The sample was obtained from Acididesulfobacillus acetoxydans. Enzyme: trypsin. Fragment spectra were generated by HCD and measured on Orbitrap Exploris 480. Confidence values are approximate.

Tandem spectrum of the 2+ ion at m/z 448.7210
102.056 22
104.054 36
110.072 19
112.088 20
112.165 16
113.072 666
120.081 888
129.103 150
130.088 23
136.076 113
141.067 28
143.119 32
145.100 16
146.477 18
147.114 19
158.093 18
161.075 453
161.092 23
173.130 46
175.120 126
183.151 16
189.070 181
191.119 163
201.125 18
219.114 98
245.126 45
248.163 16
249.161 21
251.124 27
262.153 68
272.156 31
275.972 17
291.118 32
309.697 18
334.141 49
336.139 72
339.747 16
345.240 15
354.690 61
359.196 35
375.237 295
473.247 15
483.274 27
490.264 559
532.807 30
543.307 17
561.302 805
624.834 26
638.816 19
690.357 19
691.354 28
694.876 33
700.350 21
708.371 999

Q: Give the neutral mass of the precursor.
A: Computed: 895.427 Da. Method: (m/z − 1.00728) × 2.

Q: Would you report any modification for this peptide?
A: Nope.

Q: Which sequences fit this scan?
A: GMFADISR - 99%

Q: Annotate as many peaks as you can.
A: 104.054 [M immonium]; 112.088 [R-NH3 immonium]; 120.081 [F immonium]; 158.093 [y1-NH3]; 161.075 [a2]; 173.130 [internal IS-CO]; 175.120 [y1]; 189.070 [b2]; 191.119 [internal FA-CO]; 201.125 [internal IS]; 219.114 [internal FA]; 245.126 [y2-NH3]; 262.153 [y2]; 334.141 [internal FAD]; 336.139 [b3]; 354.690 [y6^2]; 375.237 [y3]; 490.264 [y4]; 561.302 [y5]; 690.357 [y6-H2O]; 708.371 [y6]

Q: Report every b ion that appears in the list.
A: b2 and b3.